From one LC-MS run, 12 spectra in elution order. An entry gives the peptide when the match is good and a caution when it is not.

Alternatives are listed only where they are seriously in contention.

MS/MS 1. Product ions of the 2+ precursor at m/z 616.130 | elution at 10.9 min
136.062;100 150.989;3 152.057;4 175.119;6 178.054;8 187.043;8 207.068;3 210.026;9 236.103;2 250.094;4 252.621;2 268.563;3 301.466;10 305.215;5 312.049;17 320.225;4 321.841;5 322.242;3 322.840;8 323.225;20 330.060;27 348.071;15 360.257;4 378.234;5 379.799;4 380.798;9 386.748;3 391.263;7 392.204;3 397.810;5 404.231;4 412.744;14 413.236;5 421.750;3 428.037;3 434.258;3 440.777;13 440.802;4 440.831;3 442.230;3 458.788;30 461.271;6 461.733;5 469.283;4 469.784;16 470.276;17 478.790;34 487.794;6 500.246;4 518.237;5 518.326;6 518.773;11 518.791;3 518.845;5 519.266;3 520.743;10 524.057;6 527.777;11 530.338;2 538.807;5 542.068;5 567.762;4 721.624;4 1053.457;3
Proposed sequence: no reliable match

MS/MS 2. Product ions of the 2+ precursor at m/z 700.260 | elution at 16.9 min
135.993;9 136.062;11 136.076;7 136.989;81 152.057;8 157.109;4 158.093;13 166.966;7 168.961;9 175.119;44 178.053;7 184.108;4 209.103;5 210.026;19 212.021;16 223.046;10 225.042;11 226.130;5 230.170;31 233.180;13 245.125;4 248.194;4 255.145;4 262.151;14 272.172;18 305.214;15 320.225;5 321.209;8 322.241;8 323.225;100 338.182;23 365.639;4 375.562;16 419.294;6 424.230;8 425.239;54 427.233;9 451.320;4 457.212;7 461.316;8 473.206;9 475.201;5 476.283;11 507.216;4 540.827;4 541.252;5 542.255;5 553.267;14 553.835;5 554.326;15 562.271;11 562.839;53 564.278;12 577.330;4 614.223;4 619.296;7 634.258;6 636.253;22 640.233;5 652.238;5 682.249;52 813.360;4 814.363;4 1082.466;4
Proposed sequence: no peptide assigned

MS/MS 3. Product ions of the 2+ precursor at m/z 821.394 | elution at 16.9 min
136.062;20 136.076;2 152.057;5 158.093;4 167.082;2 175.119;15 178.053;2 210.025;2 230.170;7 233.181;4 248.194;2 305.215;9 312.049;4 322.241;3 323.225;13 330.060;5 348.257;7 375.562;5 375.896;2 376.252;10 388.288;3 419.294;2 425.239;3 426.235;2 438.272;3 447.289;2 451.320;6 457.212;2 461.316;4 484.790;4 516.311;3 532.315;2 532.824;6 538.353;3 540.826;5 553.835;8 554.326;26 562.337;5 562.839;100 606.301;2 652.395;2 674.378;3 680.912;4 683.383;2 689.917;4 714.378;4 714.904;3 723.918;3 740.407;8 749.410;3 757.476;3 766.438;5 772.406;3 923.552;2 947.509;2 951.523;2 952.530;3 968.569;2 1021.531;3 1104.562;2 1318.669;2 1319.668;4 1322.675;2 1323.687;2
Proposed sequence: [+304.2071]-AAS[+79.9663]M[+15.9949]DNNSK[+304.2071]
Confidence in the match: strong
Explained intensity: 14%
Bond coverage: 6 of 8
Assigned peaks: cleaved tag (305.215); a1 (348.257); b1 (376.252); a2 (419.294); b2 (447.289); y1 (451.320); b3-H3PO4 (516.311); y2 (538.353); y3 (652.395); y4-NH3 (749.410); y4 (766.438); p-H3PO4²⁺ (772.406)

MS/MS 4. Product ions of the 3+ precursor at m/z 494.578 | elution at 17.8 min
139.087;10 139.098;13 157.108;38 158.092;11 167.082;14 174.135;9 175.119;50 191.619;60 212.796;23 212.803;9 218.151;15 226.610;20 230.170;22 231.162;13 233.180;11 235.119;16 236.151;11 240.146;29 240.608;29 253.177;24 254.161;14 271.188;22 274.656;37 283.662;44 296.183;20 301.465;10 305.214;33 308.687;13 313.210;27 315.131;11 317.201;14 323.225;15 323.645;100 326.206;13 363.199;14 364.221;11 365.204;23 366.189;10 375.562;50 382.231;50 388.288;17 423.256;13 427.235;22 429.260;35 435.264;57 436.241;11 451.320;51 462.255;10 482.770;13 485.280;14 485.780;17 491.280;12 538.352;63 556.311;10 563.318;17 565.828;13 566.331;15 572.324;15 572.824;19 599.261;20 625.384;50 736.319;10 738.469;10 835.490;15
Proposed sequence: [+304.2071]-GEGTPHTYC[+57.0215]R
Confidence in the match: very weak
Assigned peaks: y1-H2O (157.108); y1-NH3 (158.092); y1 (175.119); cleaved tag (305.214); b2 (491.280); y4 (599.261); y5 (736.319)

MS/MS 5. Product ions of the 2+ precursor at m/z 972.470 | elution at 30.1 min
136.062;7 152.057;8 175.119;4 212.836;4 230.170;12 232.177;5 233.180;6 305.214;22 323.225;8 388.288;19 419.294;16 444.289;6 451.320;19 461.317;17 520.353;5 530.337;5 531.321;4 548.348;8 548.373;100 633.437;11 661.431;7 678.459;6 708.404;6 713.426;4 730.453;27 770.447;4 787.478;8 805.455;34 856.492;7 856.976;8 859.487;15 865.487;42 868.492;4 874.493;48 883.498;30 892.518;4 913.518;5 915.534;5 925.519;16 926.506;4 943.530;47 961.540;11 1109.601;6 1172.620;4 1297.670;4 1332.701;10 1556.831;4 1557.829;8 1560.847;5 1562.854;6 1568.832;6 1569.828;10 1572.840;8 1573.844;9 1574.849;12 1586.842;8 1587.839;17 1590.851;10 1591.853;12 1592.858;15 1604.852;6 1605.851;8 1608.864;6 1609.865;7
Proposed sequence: [+304.2071]-RSLS[+79.9663]GSS[+79.9663]PC[+57.0215]PK[+304.2071]
Confidence in the match: weak
Alternative assignments: [+304.2071]-RSLSGS[+79.9663]S[+79.9663]PC[+57.0215]PK[+304.2071], very weak; [+304.2071]-RSLS[+79.9663]GS[+79.9663]SPC[+57.0215]PK[+304.2071], very weak
The peaks do not settle the modification site.
Assigned peaks (first sequence): cleaved tag (305.214); y1 (451.320); b1 (461.317); a2 (520.353); b2-H2O (530.337); b2-NH3 (531.321); b2 (548.348); y2 (548.373); a3 (633.437); b3 (661.431); y3 (708.404); b4-H3PO4 (730.453); b5-H3PO4 (787.478); y4 (805.455)

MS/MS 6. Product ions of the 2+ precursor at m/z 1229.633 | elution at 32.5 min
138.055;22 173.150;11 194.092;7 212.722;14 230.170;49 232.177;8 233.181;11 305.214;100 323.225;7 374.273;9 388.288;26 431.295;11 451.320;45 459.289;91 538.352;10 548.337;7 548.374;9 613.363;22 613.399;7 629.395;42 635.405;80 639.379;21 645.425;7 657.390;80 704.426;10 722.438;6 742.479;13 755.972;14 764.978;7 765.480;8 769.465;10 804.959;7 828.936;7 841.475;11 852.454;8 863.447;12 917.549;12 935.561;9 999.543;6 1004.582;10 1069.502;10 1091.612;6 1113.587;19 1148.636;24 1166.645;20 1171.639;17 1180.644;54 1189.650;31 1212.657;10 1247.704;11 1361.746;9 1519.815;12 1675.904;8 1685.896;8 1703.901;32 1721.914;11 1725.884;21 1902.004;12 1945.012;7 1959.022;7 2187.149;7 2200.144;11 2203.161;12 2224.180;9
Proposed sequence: [+304.2071]-PGPTPSGTNVGSSGRS[+79.9663]PSK[+304.2071]
Confidence in the match: strong
Alternative assignments: [+304.2071]-PGPTPSGTNVGSS[+79.9663]GRSPSK[+304.2071], very weak
The peaks do not settle the modification site.
Explained intensity: 64%
Bond coverage: 10 of 18
Assigned peaks (first sequence): cleaved tag (305.214); a1 (374.273); a2 (431.295); y1 (451.320); b2 (459.289); y2 (538.352); a4 (629.395); y3 (635.405); b4-H2O (639.379); b4 (657.390); y4-H3PO4 (704.426); b15²⁺ (828.936); b6 (841.475); y15-H3PO4²⁺ (852.454); b16-H3PO4²⁺ (863.447); y6-H3PO4 (917.549); b8 (999.543); y7-H3PO4 (1004.582); y8-H3PO4 (1091.612); b9 (1113.587); y9-H3PO4 (1148.636); p-H3PO4²⁺ (1180.644); b10 (1212.657); y10-H3PO4 (1247.704); y11-H3PO4 (1361.746); y13-H3PO4 (1519.815); y15-H3PO4 (1703.901); b16-H3PO4 (1725.884); y17-H3PO4 (1902.004); y18-H3PO4 (1959.022)

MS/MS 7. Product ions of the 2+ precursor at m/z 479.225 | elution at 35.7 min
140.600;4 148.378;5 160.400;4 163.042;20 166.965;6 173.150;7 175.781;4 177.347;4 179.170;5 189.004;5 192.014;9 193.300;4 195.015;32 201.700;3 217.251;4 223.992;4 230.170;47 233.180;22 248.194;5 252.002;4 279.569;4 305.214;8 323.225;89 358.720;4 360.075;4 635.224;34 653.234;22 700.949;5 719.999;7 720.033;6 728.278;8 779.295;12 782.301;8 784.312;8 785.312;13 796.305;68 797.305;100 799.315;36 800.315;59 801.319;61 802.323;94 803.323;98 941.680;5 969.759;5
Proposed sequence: unidentified

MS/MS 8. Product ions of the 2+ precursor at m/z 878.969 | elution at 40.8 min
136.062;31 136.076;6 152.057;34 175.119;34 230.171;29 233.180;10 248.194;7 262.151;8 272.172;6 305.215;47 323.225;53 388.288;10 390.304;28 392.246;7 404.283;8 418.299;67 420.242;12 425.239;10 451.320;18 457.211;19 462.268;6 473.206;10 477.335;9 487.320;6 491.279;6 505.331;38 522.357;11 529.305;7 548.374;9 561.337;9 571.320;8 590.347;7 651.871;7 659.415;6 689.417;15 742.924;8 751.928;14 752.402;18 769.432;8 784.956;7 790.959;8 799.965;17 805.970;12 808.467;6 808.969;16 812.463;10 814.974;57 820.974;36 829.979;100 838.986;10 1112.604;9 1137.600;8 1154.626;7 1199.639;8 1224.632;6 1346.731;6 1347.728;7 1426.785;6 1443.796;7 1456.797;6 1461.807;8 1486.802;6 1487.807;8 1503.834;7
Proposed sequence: [+304.2071]-LSPSPS[+79.9663]SRVTVSR
Confidence in the match: weak
Alternative assignments: [+304.2071]-LSPSPSS[+79.9663]RVTVSR, weak
The peaks do not settle the modification site.
Assigned peaks (first sequence): y1 (175.119); y2 (262.151); cleaved tag (305.215); a1 (390.304); b1 (418.299); y4 (462.268); a2 (477.335); b2-H2O (487.320); b2 (505.331); y5 (561.337); b4 (689.417); b12-H3PO4²⁺ (742.924); p-H3PO4²⁺ (829.979); y11-H3PO4 (1154.626)

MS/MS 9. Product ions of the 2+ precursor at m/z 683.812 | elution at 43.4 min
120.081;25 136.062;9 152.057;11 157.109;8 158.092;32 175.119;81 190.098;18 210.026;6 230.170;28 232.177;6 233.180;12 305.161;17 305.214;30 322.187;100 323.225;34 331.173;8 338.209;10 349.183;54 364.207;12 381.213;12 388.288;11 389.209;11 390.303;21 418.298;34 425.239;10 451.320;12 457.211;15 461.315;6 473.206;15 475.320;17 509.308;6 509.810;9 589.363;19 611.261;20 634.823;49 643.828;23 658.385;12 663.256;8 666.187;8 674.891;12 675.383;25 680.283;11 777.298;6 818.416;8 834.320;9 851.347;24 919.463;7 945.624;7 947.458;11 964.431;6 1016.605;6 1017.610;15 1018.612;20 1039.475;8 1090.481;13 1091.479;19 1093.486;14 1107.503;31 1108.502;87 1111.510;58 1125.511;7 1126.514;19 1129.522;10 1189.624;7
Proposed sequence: [+304.2071]-LGNS[+79.9663]C[+57.0215]EFR
Confidence in the match: strong
Explained intensity: 41%
Bond coverage: 6 of 7
Assigned peaks: immonium F (120.081); y1-H2O (157.109); y1-NH3 (158.092); y1 (175.119); y2-NH3 (305.161); cleaved tag (305.214); y2 (322.187); a1 (390.303); b1 (418.298); b2 (475.320); b3 (589.363); y4 (611.261); p-H3PO4²⁺ (634.823); b4-H3PO4 (658.385); y5-H3PO4 (680.283); b5-H3PO4 (818.416); y7-H3PO4 (851.347); b6-H3PO4 (947.458)

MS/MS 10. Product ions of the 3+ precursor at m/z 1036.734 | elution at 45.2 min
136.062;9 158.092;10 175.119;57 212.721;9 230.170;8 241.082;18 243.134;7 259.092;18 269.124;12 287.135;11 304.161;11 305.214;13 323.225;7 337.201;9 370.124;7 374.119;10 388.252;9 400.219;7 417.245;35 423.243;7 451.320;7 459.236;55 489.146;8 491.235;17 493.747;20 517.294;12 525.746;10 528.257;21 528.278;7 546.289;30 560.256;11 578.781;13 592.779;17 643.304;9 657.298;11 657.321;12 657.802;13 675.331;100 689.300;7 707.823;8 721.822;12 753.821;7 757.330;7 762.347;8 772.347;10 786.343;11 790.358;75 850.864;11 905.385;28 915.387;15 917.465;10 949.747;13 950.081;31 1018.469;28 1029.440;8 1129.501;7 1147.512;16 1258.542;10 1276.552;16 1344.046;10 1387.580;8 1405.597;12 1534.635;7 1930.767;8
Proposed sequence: no peptide assigned

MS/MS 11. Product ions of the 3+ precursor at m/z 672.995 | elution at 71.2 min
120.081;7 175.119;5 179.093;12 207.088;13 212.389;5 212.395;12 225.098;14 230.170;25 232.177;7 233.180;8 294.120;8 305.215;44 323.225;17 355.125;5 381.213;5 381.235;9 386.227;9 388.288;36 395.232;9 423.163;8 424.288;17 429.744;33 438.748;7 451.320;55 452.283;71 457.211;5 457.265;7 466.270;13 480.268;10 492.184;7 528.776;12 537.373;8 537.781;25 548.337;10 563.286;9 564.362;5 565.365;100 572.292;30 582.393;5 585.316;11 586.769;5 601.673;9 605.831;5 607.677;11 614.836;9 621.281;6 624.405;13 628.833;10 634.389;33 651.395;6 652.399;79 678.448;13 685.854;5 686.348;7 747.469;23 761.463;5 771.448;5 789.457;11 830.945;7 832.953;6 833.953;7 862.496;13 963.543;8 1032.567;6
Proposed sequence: [+304.2071]-FLSHS[+79.9663]TDS[+79.9663]LNK[+304.2071]
Confidence in the match: strong
Explained intensity: 64%
Bond coverage: 7 of 10
Assigned peaks: immonium F (120.081); int(SH-H2O) (207.088); int(SH) (225.098); cleaved tag (305.215); b4-H2O²⁺ (386.227); b4²⁺ (395.232); a1 (424.288); b5-H3PO4²⁺ (429.744); y1 (451.320); b1 (452.283); b6-H3PO4²⁺ (480.268); a2 (537.373); b7-H3PO4²⁺ (537.781); y2-NH3 (548.337); b2 (565.365); b7²⁺ (586.769); b8-H3PO4²⁺ (621.281); a3 (624.405); b3-H2O (634.389); b3 (652.399); y3 (678.448); y4-H3PO4 (747.469); a4 (761.463); b4-H2O (771.448); b4 (789.457); y5-H3PO4 (862.496); y6-H3PO4 (963.543)

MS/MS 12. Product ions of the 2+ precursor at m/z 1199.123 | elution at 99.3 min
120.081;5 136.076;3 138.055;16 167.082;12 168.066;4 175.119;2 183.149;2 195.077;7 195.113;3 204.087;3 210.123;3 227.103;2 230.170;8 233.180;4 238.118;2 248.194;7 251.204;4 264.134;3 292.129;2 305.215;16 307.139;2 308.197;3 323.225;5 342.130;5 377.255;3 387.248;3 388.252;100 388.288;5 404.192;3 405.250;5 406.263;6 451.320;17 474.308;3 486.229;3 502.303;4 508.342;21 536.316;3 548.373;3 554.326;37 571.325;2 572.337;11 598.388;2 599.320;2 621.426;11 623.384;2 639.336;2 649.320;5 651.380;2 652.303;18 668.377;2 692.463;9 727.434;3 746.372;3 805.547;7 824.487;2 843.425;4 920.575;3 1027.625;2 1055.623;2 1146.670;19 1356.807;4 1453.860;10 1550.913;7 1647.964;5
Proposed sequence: [+304.2071]-T[+79.9663]LFPS[+79.9663]QIEELNLPK[+304.2071]
Confidence in the match: moderate
Assigned peaks: immonium F (120.081); cleaved tag (305.215); y1 (451.320); b1 (486.229); y2 (548.373); y7 (1146.670)

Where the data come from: Sample origin: Mus musculus. The study looks for mechanisms of therapeutic escape in CRLF2-rearranged Ph-like acute lymphoblastic leukemia patient-derived xenografts treated in vivo with the JAK inhibitor ruxolitinib. Leukemia cells harvested at five treatment timepoints from two xenograft models were combined in one TMT16 phosphoproteomics pool. The pool was fractionated, and each run is one fraction. Conditions of this sample: run type: fraction series; material: leukemia cells from xenograft; health: CRLF2-rearranged Ph-like B-cell acute lymphoblastic leukemia; treatment: ruxolitinib in vivo; extract: TiO2 phosphopeptide enrichment; mixed channels: ruxolitinib 0, 3, 7, 28, 56 days in two xenograft models; fraction: 19. Digestion: trypsin. Spectra were recorded on Q Exactive HF using HCD fragmentation.